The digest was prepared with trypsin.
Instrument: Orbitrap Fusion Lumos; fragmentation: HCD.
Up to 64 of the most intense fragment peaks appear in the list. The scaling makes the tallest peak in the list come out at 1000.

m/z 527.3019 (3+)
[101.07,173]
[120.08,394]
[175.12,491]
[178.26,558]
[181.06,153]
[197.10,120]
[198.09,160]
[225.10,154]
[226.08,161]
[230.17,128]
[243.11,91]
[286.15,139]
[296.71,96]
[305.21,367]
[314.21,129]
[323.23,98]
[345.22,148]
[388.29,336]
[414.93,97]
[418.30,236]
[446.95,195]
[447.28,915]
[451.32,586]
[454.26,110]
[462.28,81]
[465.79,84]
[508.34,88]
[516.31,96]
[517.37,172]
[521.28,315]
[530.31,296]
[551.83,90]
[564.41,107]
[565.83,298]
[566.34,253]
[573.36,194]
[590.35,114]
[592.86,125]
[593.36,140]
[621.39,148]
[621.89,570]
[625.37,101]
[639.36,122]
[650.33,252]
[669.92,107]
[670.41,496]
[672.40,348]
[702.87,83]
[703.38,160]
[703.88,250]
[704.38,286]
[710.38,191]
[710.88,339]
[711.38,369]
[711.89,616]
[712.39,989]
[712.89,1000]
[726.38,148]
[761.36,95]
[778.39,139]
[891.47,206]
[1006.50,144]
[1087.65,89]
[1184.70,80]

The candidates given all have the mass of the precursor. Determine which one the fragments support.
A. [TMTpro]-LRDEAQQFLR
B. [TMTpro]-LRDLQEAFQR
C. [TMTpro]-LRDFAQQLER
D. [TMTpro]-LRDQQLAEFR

Pick B, [TMTpro]-LRDLQEAFQR.

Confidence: 0.99
Fragment assignments:
175.12  y(1)
521.28  y(4)
650.33  y(5)
778.39  y(6)
891.47  y(7)
1006.50  y(8)
418.30  b(1)
345.22  b(3)^2
465.79  b(5)^2
530.31  b(6)^2
565.83  b(7)^2
639.36  b(8)^2
286.15  y(2)-NH3
761.36  y(6)-NH3
672.40  b(3)-NH3
101.07  immonium Q
120.08  immonium F
305.21  intact tag